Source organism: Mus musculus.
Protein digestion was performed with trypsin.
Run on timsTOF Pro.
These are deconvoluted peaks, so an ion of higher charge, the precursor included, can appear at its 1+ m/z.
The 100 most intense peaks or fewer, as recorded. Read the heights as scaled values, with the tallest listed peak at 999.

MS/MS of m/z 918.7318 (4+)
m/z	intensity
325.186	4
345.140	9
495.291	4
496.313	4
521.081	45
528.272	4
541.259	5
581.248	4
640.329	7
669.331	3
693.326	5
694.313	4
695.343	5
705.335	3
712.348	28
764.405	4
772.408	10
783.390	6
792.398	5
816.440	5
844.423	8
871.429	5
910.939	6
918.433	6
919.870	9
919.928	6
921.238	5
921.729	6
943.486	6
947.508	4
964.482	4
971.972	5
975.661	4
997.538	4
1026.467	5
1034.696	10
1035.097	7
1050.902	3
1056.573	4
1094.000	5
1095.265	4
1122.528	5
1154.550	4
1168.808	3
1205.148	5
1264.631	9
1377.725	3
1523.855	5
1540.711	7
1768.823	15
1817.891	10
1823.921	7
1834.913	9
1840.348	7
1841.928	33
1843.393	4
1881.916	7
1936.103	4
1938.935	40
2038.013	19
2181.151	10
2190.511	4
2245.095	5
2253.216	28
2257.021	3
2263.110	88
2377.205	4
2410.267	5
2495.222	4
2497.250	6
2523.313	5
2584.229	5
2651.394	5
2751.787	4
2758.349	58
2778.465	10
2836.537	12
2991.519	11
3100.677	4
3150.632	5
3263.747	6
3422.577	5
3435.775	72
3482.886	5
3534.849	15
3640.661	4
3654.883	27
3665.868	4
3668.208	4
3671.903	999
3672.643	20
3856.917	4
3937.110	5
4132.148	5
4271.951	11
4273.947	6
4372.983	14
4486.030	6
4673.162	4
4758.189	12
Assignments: 693.326 b7; 764.405 a8; 792.398 b8; 844.423 b18-NH3^2+; 964.482 b10; 1050.902 y31^3+; 1264.631 b13; 1523.855 y14; 2181.151 y20; 2523.313 y24; 2651.394 y25; 3150.632 y31; 3263.747 y32; 3435.775 y34; 3534.849 y35; 3671.903 p
Sequence: HVGDLGNVTAGKDGVANVSIEDRVISLSGEHSIIGR (toss-up)
Measured neutral mass: 3670.898 Da